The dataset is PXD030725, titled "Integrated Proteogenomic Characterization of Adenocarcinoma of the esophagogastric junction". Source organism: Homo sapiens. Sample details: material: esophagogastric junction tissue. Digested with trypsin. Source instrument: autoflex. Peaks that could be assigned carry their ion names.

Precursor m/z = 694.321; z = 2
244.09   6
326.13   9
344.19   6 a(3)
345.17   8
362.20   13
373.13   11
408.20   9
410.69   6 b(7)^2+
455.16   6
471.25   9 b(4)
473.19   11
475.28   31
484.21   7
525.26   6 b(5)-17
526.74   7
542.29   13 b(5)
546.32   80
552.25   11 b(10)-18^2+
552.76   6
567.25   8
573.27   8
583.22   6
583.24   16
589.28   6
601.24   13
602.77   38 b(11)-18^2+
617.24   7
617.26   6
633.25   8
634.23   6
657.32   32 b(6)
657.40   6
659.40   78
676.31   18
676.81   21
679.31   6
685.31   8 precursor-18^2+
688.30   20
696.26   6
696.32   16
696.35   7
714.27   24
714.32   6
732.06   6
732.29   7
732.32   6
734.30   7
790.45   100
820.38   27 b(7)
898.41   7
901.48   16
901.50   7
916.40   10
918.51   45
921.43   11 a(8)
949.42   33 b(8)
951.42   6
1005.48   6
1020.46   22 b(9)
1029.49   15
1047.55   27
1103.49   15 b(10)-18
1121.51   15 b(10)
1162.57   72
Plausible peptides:
* KNEVADYEATTF, almost certain, 99%
Mods: none
Elemental formula: C61H90N14O23
Theoretical neutral mass: 1386.6303 Da
Backbone bonds with an ion: 7 of 11
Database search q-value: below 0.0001
Source protein: Translocon-associated protein subunit gamma (SSR3, Q9UNL2)
Location: 125-136
Measured neutral mass: 1386.627 Da
Order not shown by the fragments: K1-V4, T11-F12